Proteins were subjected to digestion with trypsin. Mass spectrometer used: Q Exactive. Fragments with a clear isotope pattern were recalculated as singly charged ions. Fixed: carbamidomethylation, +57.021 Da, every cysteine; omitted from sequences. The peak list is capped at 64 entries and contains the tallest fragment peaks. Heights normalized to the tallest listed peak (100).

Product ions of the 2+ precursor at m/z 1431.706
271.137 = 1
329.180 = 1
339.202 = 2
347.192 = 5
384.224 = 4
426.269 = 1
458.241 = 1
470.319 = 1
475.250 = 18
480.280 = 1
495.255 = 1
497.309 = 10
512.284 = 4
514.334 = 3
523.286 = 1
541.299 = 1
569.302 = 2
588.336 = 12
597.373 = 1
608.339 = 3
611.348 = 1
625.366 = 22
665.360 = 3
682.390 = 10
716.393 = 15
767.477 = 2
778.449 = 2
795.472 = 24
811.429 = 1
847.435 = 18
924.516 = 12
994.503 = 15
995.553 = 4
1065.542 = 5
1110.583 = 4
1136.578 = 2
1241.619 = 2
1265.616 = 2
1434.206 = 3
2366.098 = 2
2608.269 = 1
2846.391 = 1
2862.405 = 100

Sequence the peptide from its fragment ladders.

The precursor is at m/z 1431.706, its charge is 2+, and its neutral mass is 2861.397 Da.

The y series is read from the C-terminus and starts from water plus a proton (19.018):
y(n) 347.192: +328.174 = an open gap
y(n) 475.250: +128.058 = Q
y(n) 588.336: +113.086 = L/I
y(n) 716.393: +128.057 = Q
y(n) 847.435: +131.042 = M
y(n) 994.503: +147.068 = F
y(n) 1065.542: +71.039 = A
y(n) 1136.578: +71.036 = A
y(n) 1265.616: +129.038 = E
y(n) 2366.098: +1100.482 = an open gap
Gap from the last y ion to MH+: 496.31 = an open gap

For the b series, read from the N-terminus and start from a proton (1.007):
b(n) 384.224: +383.217 = an open gap
b(n) 497.309: +113.085 = L/I
b(n) 625.366: +128.057 = Q
b(n) 682.390: +57.024 = G
b(n) 795.472: +113.082 = L/I
b(n) 924.516: +129.044 = E
b(n) 995.553: +71.037 = A
b(n) 1110.583: +115.030 = D
b(n) 1241.619: +131.036 = M

Across the two ladders, b 1241.619 to the complement of y 1265.616: 356.18 = an open gap

What the steps support is <gap 383.217>LQGLEADM<gap 356.18>EAAFMQLQ<gap 328.174>; they leave the rest open. Any L could be I.

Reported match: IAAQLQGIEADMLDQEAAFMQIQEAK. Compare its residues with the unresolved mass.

383.217 = IAAQ (calculated 383.217)
356.18 = LDQ (calculated 356.170)
328.174 = EAK (calculated 328.175)
Calculated mass 2861.394 Da; observed 2861.397 Da.

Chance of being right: 99%
Interpreted peaks: 329.180 = y3-H2O, 347.192 = y3, 384.224 = b4, 475.250 = y4, 480.280 = b5-NH3, 497.309 = b5, 588.336 = y5, 597.373 = a6, 608.339 = b6-NH3, 625.366 = b6, 665.360 = b7-NH3, 682.390 = b7, 716.393 = y6, 767.477 = a8, 778.449 = b8-NH3, 795.472 = b8, 847.435 = y7, 924.516 = b9, 994.503 = y8, 995.553 = b10, 1065.542 = y9, 1110.583 = b11, 1136.578 = y10, 1241.619 = b12, 1265.616 = y11, 2366.098 = y21, 2862.405 = parent